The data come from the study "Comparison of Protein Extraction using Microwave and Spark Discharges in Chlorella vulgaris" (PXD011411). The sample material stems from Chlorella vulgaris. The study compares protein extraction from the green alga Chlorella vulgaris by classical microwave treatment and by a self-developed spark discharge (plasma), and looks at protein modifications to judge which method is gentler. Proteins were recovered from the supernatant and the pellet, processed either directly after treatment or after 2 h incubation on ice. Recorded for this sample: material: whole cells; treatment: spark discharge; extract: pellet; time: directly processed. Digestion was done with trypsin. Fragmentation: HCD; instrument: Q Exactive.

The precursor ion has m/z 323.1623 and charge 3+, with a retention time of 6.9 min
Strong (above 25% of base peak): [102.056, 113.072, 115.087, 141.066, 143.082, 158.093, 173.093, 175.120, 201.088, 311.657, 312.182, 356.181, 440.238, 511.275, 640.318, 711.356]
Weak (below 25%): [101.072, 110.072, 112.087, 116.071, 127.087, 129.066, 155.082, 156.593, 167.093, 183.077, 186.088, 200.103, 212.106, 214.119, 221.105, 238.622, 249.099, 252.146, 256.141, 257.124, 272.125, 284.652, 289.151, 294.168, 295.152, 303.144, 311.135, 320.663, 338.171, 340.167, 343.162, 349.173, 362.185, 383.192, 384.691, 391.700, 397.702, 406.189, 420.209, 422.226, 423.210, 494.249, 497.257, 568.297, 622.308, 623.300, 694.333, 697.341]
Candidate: GAAQEQAHR
Posterior probability: 0.45
Lower-ranked matches: GAAQEQHAR - 0.30; another sequence or form - 0.25
The order of two neighbouring residues is in doubt.
Observed mass: 966.465 Da
Fragment matches, taking the likeliest candidate: 101.07 [a2] | 102.06 [Imm-E] | 110.07 [Imm-H] | 112.09 [Imm-R-NH3] | 115.09 [int. AA-CO] | 129.07 [b2] | 143.08 [int. AA] | 156.59 [y2^2] | 158.09 [y1-NH3] | 175.12 [y1] | 200.10 [b3] | 256.14 [y4^2] | 294.17 [y2-H2O] | 295.15 [y2-NH3] | 311.14 [b4-NH3] | 311.66 [y5-H2O^2] | 312.18 [y2] | 320.66 [y5^2] | 384.69 [y6^2] | 420.21 [y7^2] | 494.25 [y4-NH3] | 511.28 [y4] | 622.31 [y5-H2O] | 640.32 [y5]